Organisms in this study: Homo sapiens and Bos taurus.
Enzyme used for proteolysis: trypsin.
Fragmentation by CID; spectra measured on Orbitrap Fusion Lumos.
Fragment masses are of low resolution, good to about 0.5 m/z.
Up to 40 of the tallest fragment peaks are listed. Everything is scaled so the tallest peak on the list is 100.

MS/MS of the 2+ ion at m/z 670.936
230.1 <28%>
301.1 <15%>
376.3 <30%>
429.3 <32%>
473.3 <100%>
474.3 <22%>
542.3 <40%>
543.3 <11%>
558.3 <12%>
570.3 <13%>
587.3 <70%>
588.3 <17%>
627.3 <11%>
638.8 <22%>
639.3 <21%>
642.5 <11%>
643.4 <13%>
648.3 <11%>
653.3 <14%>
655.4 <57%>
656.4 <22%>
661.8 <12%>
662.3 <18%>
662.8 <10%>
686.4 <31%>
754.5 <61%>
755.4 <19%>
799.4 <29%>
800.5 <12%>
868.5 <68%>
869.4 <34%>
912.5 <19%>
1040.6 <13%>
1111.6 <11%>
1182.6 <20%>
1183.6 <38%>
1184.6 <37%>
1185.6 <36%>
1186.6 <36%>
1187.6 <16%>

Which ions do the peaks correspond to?
473.3: y2, 587.3: y3, 868.5: b6, 754.5: b5, 655.4: b4, 542.3: b3, 869.4: b6 isotope, 429.3: b2, 686.4: y4, 376.3: y1, 799.4: y5, 656.4: b4 isotope, 474.3: y2 isotope, 755.4: b5 isotope, 912.5: y6, 588.3: y3 isotope, 301.1: b1, 1040.6: y7, 570.3: y3-NH3, 661.8: parent-H2O(2+), 800.5: y5 isotope, 543.3: b3 isotope

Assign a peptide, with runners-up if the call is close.
1. (+229.16)-AQLLVNPK(+229.16) | 99%

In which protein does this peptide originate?
Origin recognition complex subunit 2 (ORC2, Q13416, Homo sapiens), residues 40 to 47.

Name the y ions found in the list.
y1, y2, y3, y4, y5, y6 and y7.

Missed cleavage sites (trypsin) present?
No missed sites.

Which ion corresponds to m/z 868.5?
The ion at m/z 868.5 is b6, corresponding to the first 6 residues (AQLLVN), charge 1+.